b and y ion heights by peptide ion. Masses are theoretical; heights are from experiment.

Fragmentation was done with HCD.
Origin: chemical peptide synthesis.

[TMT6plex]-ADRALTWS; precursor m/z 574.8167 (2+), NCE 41
```
(106.050, 107) "y1"
(292.129, 286) "y2"
(301.207, 322) "b1"
(322.190, 250) "b4^2"
(378.732, 214) "b5^2"
(416.234, 1000) "b2"
(429.256, 322) "b6^2"
(522.295, 250) "b7^2"
(572.335, 179) "b3"
(643.372, 143) "b4"
(733.399, 821) "y6"
(756.457, 179) "b5"
(848.426, 107) "y7"
(857.504, 357) "b6"
```

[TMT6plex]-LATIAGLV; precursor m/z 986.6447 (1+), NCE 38
```
(231.170, 50) "y2"
(343.254, 610) "b1"
(414.291, 580) "b2"
(515.339, 1000) "b3"
(628.423, 380) "b4"
(699.460, 300) "b5"
(756.482, 280) "b6"
(869.566, 60) "b7"
```

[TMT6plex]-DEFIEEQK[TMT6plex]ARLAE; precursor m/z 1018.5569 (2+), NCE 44
```
(148.060, 60) "y1"
(219.098, 20) "y2"
(345.197, 1000) "b1"
(474.240, 660) "b2"
(559.320, 110) "y5"
(621.308, 360) "b3"
(734.392, 150) "b4"
(739.401, 40) "b8^2"
(863.435, 120) "b5"
(916.578, 30) "y6"
(992.477, 70) "b6"
(1044.636, 50) "y7"
(1120.536, 40) "b7"
(1173.679, 60) "y8"
(1302.721, 40) "y9"
(1562.874, 40) "y11"
(1691.917, 30) "y12"
```

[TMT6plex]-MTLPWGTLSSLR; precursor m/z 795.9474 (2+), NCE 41
```
(175.119, 560) "y1"
(288.203, 80) "y2"
(361.211, 710) "b1"
(375.235, 50) "y3"
(462.258, 1000) "b2"
(575.351, 800) "y5"
(672.395, 60) "b4"
(676.399, 60) "y6"
(733.420, 230) "y7"
(858.474, 110) "b5"
(915.496, 120) "b6"
(919.500, 120) "y8"
(1016.544, 720) "b7"
(1129.628, 120) "b8"
(1230.684, 160) "y11"
(1416.776, 80) "b11"
```

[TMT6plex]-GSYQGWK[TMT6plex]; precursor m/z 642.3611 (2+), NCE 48
```
(287.192, 570) "b1"
(374.224, 1000) "b2"
(376.276, 630) "y1"
(537.287, 400) "b3"
(562.355, 160) "y2"
(619.377, 220) "y3"
(665.346, 300) "b4"
(722.367, 190) "b5"
(747.435, 40) "y4"
(908.446, 20) "b6"
(910.498, 30) "y5"
```

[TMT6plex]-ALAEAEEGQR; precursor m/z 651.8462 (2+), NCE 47
```
(175.119, 950) "y1"
(301.207, 1000) "b1"
(303.178, 60) "y2"
(360.199, 640) "y3"
(414.291, 510) "b2"
(485.328, 390) "b3"
(489.242, 260) "y4"
(614.371, 540) "b4"
(618.284, 30) "y5"
(685.408, 240) "b5"
(689.321, 160) "y6"
(814.451, 130) "b6"
(818.364, 30) "y7"
(889.401, 70) "y8"
(943.493, 20) "b7"
(1000.515, 10) "b8"
(1002.485, 50) "y9"
```